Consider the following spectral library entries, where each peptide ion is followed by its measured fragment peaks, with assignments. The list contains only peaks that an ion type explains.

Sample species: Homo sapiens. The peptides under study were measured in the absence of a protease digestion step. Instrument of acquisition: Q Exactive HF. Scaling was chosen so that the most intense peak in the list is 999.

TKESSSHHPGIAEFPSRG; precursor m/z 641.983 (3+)
(155.083, 133)[internal-PG] (185.131, 80)[internal-IA] (189.086, 101)[internal-ES-CO] (199.070, 84)[internal-ES-H2O] (212.139, 92)[b2-H2O] (217.082, 78)[internal-ES]
(230.151, 308)[b2] (359.194, 127)[b3] (416.228, 122)[y4] (515.764, 256)[y10++] (524.746, 83)[b10++] (563.292, 271)[y5]
(575.295, 165)[y11-H2O++] (584.296, 136)[y11++] (608.301, 118)[b12-NH3++] (636.312, 171)[prec-NH3+++] (692.330, 165)[y6] (757.338, 139)[b7]
(763.371, 324)[y7] (764.362, 113)[y7 isotope] (783.373, 325)[y15++] (838.884, 183)[y16-H2O++] (839.380, 226)[y16-NH3++] (847.897, 599)[y16++]
(876.415, 151)[b8-H2O] (894.401, 254)[b8] (933.459, 188)[y9] (1030.529, 999)[y10] (1167.598, 114)[y11]
Reliability: 99%

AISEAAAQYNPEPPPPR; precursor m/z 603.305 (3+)
(136.075, 401)[Y immonium] (157.109, 76)[y1-H2O] (157.133, 386)[a2] (175.120, 99)[y1] (185.128, 145)[b2] (233.642, 83)[y4++]
(282.168, 286)[y5++] (288.120, 110)[internal-SEA] (359.159, 71)[internal-SEAA] (369.221, 138)[y3] (466.273, 155)[y4] (543.271, 103)[b6]
(563.335, 999)[y5] (695.366, 103)[y13-H2O++] (714.379, 84)[a8] (724.373, 133)[b8-H2O] (742.380, 108)[b8] (789.416, 322)[y7]
(790.410, 149)[y7 isotope] (903.447, 111)[y8] (905.457, 149)[b9]
Reliability: 99%

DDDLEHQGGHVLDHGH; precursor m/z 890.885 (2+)
(156.077, 701)[y1] (195.088, 329)[y2-H2O] (213.097, 999)[y2] (346.088, 631)[b3] (350.157, 870)[y3] (465.193, 361)[y4]
(520.233, 286)[y10-NH3++] (578.268, 299)[y5] (597.281, 479)[y11++] (661.803, 196)[y12++] (677.323, 269)[y6] (697.279, 203)[a6]
(718.338, 245)[y13++] (725.282, 488)[b6] (767.334, 184)[y14-NH3++] (775.857, 201)[y14++] (813.366, 251)[b15++] (814.393, 301)[y7]
(824.356, 205)[y15-H2O++] (833.370, 538)[y15++] (853.338, 358)[b7] (882.357, 682)[prec-NH3++] (928.438, 738)[y9] (1039.462, 380)[y10-NH3]
(1104.426, 276)[b10] (1193.551, 343)[y11] (1203.526, 236)[b11] (1316.571, 334)[b12] (1431.583, 413)[b13] (1432.567, 231)[b13 isotope]
Reliability: 99%

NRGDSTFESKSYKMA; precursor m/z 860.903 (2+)
(292.166, 191)[internal-YK] (349.191, 320)[y3] (443.197, 279)[b4] (510.235, 103)[internal-SYKM] (587.262, 102)[y10-H2O++] (596.270, 259)[y10++]
(599.281, 147)[y5] (631.292, 109)[b6] (677.798, 174)[b12-H2O++] (686.804, 99)[b12++] (750.857, 999)[b13++] (778.360, 295)[b7]
(807.374, 625)[b14-H2O++] (807.862, 516)[b14-NH3++] (814.390, 156)[y7] (816.369, 858)[b14++] (816.884, 633)[b14++ isotope] (851.912, 278)[prec-H2O++]
(852.391, 430)[prec-NH3++] (907.382, 481)[b8] (994.407, 254)[b9] (1122.493, 369)[b10] (1209.556, 127)[b11] (1278.589, 135)[y11]
(1344.594, 145)[a12] (1372.640, 131)[b12] (1373.623, 159)[b12 isotope]
Reliability: 99%

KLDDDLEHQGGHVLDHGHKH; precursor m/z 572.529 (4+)
(195.088, 293)[internal-GH] (266.166, 588)[y2-H2O] (284.173, 359)[y2] (308.161, 594)[y5++] (323.183, 430)[internal-GHK] (346.089, 335)[internal-DDD]
(459.172, 256)[internal-LDDD] (460.244, 629)[y4-H2O] (472.249, 300)[b4] (478.252, 481)[y4] (483.728, 373)[b8++] (486.909, 223)[y13+++]
(487.240, 229)[y13+++ isotope] (568.279, 699)[prec-NH3++++] (568.526, 650)[prec-NH3++++ isotope] (587.265, 416)[b5] (597.299, 582)[y11++] (615.314, 708)[y5]
(644.311, 236)[y17+++] (652.327, 544)[y12-H2O++] (652.817, 724)[y12-NH3++] (661.324, 232)[y12++] (664.799, 355)[b12-NH3++] (665.311, 319)[b12-NH3++ isotope]
(673.312, 999)[b12++] (682.654, 392)[y18+++] (700.352, 334)[b6] (711.342, 577)[b19+++] (720.340, 569)[y19+++] (729.866, 358)[y13++]
(730.345, 900)[y6] (829.396, 561)[b7] (836.904, 351)[b15++] (837.393, 309)[b15++ isotope] (843.422, 643)[y7] (1002.466, 375)[b18++]
Reliability: 99%

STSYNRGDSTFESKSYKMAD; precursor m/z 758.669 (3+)
(161.092, 999)[a2] (171.076, 370)[b2-H2O] (189.087, 749)[b2] (258.108, 368)[b3-H2O] (510.243, 154)[internal-SYKM] (815.358, 150)[b15-H2O++]
(824.364, 184)[b15++] (825.378, 263)[y7-NH3] (881.374, 224)[b8] (896.893, 165)[b16-H2O++] (905.900, 163)[b16++] (960.942, 109)[b17-H2O++]
(968.407, 115)[b9] (969.944, 691)[b17++] (1026.464, 153)[b18-H2O++] (1035.465, 386)[b18++] (1345.568, 229)[b12] (1432.599, 145)[b13]
(1560.699, 185)[b14]
Reliability: 99%